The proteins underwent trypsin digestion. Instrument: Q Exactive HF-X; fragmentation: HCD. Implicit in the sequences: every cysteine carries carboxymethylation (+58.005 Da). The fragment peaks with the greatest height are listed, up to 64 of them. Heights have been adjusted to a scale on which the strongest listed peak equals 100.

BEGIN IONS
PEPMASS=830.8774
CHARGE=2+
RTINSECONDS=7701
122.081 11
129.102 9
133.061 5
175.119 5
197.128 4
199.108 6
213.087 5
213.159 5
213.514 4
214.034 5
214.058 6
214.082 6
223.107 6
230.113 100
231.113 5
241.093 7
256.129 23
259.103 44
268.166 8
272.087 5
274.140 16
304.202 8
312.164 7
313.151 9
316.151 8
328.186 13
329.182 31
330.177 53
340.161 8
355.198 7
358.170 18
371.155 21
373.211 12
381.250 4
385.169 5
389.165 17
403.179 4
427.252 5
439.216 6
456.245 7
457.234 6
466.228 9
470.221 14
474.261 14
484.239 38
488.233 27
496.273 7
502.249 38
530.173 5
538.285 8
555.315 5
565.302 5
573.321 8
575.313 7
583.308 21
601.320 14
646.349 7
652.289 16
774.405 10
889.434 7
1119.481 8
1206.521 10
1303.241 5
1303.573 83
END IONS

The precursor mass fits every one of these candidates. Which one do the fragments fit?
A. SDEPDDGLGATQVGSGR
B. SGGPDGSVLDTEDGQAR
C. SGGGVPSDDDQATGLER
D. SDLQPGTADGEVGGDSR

C, that is, SGGGVPSDDDQATGLER.

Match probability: 99%
Peak assignments: 230.113: internal ATG | 1303.573: y12 | 330.177: a5 | 259.103: b4 | 358.170: b5 | 652.289: y12++ | 474.261: y4 | 774.405: y7 | 1206.521: y11 | 1119.481: y10 | 340.161: b5-H2O | 646.349: y6 | 241.093: b4-H2O | 575.313: y5 | 889.434: y8 | 457.234: y4-NH3 | 175.119: y1 | 530.173: internal PSDDD